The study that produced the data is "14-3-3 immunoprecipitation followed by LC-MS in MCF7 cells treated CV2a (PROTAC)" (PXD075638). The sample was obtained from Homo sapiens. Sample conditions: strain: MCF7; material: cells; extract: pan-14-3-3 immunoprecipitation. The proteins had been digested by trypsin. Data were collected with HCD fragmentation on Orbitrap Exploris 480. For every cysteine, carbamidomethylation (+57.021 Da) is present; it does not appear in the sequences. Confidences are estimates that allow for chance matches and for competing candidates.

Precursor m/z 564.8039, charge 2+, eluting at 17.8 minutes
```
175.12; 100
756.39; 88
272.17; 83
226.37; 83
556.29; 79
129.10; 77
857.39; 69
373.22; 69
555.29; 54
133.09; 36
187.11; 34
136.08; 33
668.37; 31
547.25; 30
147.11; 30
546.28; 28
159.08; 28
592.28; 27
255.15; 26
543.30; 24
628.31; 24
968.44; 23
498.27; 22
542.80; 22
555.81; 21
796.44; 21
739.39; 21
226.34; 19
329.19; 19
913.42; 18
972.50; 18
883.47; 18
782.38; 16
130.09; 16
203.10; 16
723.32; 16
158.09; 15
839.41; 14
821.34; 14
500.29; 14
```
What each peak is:
175.12  y1 +R
272.17  y2 +P
373.22  y3 +T
972.50  y8
756.39  b6
158.09  y1-NH3
255.15  y2-NH3
556.29  parent-NH3++
Top hit: RLLEEDTPR - 0.98
Calculated mass: 1127.5935 Da; Mass error: -0.2 ppm; Explained intensity: 34%; Backbone bonds with an ion: 4 of 8; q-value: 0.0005; From protein: Supervillin (SVIL, O95425); Location: 33-41; Neutral mass: 1127.593 Da; Peptide ends: one end was not made by the enzyme